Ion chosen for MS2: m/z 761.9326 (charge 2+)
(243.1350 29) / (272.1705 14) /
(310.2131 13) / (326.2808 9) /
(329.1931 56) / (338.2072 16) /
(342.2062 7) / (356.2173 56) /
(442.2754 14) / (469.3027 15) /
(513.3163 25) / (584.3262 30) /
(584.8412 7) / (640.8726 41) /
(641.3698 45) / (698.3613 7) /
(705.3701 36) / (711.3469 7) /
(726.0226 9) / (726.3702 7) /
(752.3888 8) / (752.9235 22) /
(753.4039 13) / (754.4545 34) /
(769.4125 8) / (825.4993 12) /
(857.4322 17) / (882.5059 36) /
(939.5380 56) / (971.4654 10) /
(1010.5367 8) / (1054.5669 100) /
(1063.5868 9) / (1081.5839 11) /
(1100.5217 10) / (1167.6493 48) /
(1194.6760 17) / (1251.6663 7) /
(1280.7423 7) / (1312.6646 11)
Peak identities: 243.1350: b2, 272.1705: y2, 329.1931: y3, 338.2072: b3-H2O, 356.2173: b3, 442.2754: y4, 469.3027: b4, 513.3163: y5, 584.3262: b5, 640.8726: y13²⁺, 641.3698: y6, 698.3613: b7, 752.9235: prec-H2O²⁺, 754.4545: y7, 769.4125: b8, 825.4993: y8, 882.5059: b9, 939.5380: y10, 1010.5367: b10, 1054.5669: y11, 1063.5868: b11-H2O, 1081.5839: b11, 1167.6493: y12, 1194.6760: b12, 1280.7423: y13
Proposed peptide: ELLLDGGALQALGPR [near certain]
Modified residues: none
Monoisotopic mass: 1521.8515 Da
Matched intensity: 81%
Order not shown by the fragments: E1-L2, P14-R15

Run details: Sample details: run type: standard. Fragmentation = HCD. Material: synthetic peptides.